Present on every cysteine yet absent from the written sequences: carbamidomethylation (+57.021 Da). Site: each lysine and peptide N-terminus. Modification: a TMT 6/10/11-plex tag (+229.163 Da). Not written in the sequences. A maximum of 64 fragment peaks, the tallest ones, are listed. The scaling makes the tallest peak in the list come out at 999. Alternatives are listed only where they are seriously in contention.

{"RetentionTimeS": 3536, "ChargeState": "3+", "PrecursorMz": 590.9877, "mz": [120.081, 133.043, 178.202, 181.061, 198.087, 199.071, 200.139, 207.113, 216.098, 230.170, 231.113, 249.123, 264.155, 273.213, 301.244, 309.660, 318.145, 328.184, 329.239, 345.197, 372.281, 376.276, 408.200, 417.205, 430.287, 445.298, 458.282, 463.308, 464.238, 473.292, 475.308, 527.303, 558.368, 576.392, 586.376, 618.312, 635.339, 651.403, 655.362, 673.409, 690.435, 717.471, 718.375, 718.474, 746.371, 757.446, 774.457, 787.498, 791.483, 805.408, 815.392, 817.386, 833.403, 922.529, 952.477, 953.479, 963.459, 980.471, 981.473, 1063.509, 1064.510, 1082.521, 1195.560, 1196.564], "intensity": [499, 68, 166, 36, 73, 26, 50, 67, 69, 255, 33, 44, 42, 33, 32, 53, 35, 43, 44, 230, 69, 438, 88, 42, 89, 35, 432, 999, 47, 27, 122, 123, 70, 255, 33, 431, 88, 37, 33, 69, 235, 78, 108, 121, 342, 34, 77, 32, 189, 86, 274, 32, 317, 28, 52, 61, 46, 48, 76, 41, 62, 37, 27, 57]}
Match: DICQSFTNLSK
Probability correct: 0.99
Not ruled out: -
Molecular formula: C71[13C]8H129N17[15N]2O24S; Calculated monoisotopic mass: 1769.9388 Da; Mass error: +1.4 ppm; Share of listed intensity explained: 75%; Bonds covered: 10 of 10; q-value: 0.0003; Order not shown by the fragments: none
Ion assignments:
120.081: imm(F)
133.043: imm(C(cam))
198.087: int(QS-H2O)
216.098: int(QS)
230.170: whole tag
231.113: int(FT-H2O)
249.123: int(FT)
345.197: b1
376.276: y1
430.287: a2
445.298: y2-H2O
458.282: b2
463.308: y2
576.392: y3
618.312: b3
673.409: y4-NH3
690.435: y4
718.375: a4
746.371: b4
774.457: y5-NH3
791.483: y5
805.408: a5
815.392: b5-H2O
833.403: b5
952.477: a6
953.479: a6 M+1
980.471: b6
1063.509: b7-H2O
1195.560: b8

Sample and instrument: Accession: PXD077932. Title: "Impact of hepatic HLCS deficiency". Species of origin: Mus musculus. Sample details: run type: fraction series; material: liver; genotype: Hlcs floxed; time: 24 h fasted; tmt mix: eGFP-injected control and iCre-injected Hlcs liver knockout; fraction: 9. The digest was prepared with trypsin. Instrument: Orbitrap Fusion Lumos; fragmentation: HCD.